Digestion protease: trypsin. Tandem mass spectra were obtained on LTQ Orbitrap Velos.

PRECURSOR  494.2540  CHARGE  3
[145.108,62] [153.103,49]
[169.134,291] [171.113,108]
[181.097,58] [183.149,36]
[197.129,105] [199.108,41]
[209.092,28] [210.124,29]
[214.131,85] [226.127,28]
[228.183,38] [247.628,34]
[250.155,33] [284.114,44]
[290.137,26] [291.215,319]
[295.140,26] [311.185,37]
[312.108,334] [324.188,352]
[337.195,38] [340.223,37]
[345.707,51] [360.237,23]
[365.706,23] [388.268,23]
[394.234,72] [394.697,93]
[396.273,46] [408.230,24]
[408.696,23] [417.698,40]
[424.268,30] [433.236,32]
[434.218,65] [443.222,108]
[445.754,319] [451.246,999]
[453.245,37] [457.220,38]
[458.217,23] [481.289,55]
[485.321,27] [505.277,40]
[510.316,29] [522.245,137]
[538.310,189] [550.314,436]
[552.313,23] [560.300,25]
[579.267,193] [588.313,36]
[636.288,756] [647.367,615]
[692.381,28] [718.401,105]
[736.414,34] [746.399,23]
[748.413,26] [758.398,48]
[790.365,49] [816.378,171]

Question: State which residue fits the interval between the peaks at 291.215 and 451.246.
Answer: Here the gap is 160.031, a match for cysteine (C) with carbamidomethylation with its residue mass of 160.031.

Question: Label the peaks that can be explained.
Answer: {"y1": 291.215, "y2": 451.246, "y2++": 226.127, "y3": 550.314, "y4": 647.367, "y4++": 324.188, "y5": 748.413, "b1": 312.108, "b3": 522.245, "b4": 579.267, "b5": 636.288, "y2-H2O": 433.236, "y2-NH3": 434.218, "y5-H2O++": 365.706, "b2-H3PO4": 311.185, "b3-H3PO4": 424.268, "b4-H3PO4": 481.289, "b5-H3PO4": 538.310, "b7-H3PO4": 736.414, "b7-H2O": 816.378, "a1": 284.114, "int(PV-CO)": 169.134, "int(LG)": 171.113, "int(PT-H2O)": 181.097, "int(PV)": 197.129, "int(PT)": 199.108, "tag ion": 145.108}

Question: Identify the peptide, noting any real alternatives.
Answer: {"(itraq4)-S(ph)PLGGPTPVC(cam)K(itraq4)": 0.99}